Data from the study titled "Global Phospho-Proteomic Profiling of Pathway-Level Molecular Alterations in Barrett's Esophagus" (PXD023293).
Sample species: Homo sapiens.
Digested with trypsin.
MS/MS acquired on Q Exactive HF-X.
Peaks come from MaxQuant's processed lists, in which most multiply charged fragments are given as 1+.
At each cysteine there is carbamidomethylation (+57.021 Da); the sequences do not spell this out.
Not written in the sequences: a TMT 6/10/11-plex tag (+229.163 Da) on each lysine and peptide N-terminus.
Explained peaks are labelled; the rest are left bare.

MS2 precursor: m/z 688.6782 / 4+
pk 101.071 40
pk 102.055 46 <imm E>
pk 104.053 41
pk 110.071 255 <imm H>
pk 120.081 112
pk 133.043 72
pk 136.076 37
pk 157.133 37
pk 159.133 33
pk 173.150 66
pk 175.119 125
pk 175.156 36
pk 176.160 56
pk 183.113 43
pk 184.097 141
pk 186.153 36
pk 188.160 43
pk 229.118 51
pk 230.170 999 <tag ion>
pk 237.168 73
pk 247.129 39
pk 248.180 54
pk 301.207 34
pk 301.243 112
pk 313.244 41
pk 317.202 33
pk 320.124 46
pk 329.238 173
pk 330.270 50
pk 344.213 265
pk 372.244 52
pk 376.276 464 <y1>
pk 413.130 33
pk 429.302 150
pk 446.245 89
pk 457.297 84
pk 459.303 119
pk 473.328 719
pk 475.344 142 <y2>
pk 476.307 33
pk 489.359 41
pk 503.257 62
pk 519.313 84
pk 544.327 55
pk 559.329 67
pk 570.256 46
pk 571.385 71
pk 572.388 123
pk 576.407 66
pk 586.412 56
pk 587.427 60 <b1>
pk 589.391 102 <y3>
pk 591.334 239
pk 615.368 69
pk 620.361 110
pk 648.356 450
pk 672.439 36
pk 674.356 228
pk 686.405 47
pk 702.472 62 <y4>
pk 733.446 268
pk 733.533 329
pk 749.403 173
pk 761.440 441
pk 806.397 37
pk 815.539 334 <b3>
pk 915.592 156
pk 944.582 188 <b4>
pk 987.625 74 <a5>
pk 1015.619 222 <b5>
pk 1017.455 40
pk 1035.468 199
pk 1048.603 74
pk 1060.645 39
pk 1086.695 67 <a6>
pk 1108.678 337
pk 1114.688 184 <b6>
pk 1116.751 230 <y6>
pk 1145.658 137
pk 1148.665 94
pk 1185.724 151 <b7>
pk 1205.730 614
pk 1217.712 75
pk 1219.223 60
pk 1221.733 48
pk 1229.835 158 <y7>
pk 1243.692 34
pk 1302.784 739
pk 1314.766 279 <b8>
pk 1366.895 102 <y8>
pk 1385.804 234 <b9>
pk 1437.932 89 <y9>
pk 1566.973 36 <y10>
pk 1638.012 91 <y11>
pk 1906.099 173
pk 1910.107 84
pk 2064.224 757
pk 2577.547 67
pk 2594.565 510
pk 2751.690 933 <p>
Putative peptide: KLDEAVAEAHLGKLNVK, probability 0.99
Modified residues: only the fixed ones
Calculated monoisotopic mass: 2750.6830 Da
Share of listed intensity explained: 34%
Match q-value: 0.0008
Organism: Homo sapiens
Observed mass: 2750.684 Da